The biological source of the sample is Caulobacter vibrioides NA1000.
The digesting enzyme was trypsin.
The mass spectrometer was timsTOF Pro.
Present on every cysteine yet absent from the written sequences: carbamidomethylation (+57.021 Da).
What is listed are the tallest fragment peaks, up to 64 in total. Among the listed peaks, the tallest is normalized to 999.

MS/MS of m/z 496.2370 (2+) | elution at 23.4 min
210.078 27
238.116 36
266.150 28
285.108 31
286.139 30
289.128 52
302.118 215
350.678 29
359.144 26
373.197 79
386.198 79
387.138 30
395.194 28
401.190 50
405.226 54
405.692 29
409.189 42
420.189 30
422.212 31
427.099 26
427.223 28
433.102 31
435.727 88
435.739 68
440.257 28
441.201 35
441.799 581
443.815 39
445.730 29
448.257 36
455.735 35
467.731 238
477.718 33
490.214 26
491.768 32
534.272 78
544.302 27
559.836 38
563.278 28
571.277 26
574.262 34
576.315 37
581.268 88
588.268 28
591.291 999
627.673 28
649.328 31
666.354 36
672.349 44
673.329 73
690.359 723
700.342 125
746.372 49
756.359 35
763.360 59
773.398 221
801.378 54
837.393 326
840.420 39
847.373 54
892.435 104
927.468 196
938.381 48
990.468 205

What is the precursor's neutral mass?
Take the m/z, subtract 1.00728, multiply what remains by 2, and you get 990.459 Da.

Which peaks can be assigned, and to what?
286.14 int. VGE, 289.13 y2-NH3, 302.12 b3, 401.19 b4, 405.23 y3, 435.73 y8-CH4SO²⁺, 467.73 y8²⁺, 534.27 y4, 574.26 y5-NH3, 591.29 y5, 672.35 y6-H2O, 673.33 y6-NH3, 690.36 y6, 773.40 y7-CH4SO, 837.39 y7

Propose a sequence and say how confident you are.
GPM[Oxidation]VGEVMR, secure